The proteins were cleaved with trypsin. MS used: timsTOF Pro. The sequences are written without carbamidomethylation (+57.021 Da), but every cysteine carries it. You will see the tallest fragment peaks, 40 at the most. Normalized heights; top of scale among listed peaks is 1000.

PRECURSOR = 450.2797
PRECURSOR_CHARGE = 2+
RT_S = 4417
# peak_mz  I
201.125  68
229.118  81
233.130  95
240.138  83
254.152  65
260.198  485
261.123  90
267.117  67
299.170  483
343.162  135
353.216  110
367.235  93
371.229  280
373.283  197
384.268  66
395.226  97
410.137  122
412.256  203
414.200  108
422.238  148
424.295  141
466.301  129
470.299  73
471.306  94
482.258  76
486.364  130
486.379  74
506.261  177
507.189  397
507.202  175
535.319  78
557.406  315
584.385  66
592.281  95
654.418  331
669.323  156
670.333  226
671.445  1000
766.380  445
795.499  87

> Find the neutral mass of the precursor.
In daltons, 898.545, from (m/z − 1.00728) × 2.

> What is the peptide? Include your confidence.
DLNALILK (99%)

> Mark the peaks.
| m/z | ion |
|---|---|
| 201.125 | a2 |
| 229.118 | b2 |
| 260.198 | y2 |
| 299.170 | internal LNA |
| 343.162 | b3 |
| 373.283 | y3 |
| 412.256 | internal LNAL |
| 414.200 | b4 |
| 486.364 | y4 |
| 557.406 | y5 |
| 654.418 | y6-17 |
| 671.445 | y6 |

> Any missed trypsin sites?
No.

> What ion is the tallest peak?
The ion at m/z 671.445 is y6, corresponding to the last 6 residues (NALILK), charge 1+.